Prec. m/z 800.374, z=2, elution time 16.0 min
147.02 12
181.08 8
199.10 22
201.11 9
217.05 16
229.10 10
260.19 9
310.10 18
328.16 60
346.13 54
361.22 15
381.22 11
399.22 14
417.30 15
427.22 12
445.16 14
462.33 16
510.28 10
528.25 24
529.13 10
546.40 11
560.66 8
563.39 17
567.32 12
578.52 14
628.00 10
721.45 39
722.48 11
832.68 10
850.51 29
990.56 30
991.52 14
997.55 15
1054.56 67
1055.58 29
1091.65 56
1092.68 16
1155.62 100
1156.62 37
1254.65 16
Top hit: ESEVTGM(+15.99)EGTTTTLK [0.99]
Mods: oxidation on M7
Theoretical neutral mass: 1598.7345 Da
Bond coverage: 11 of 14
Precursor neutral mass: 1598.733 Da
Stretches of unproven order: E1-S2, G9-T10
Ion assignments: y11 (1155.62), y10 (1054.56), b3-H2O (328.16), b3 (346.13), y7 (721.45), y11 iso1 (1156.62), y10 iso1 (1055.58), y8 (850.51), b5-H2O (528.25), b2-H2O (199.10), y5 (563.39), y4 (462.33), y12 (1254.65), b2 (217.05), y9 (997.55), y3 or y7^2 (361.22), b4 (445.16), y11^2 (578.52), b4-H2O (427.22), y1 (147.02), y7 iso1 (722.48), y5-NH3 or b5 (546.40), b5-H2O iso1 (529.13), y12^2 (628.00), y2 (260.19)

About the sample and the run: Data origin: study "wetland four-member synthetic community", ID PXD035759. Cell pellets lysed in SDS/DTT buffer at 60 °C, TCA/acetone precipitation, filter-aided sample preparation with Trypsin/LysC digestion; 2D-LC-MS/MS, label-free, on an Orbitrap instrument. Recorded for this sample: organism: Ruminiclostridium cellulolyticum + Desulfovibrio vulgaris + Methanospirillum hungatei + Methanosaeta concilii; strain: H10 + Hildenborough + JF-1 + GP6; material: cells (quad-culture cell pellet); medium: modified VM medium with 10 g/L cellulose. For digestion, trypsin was used. Fragmentation: HCD; instrument: LTQ Orbitrap Elite. Low-resolution MS/MS; allow 0.5 m/z on fragment masses.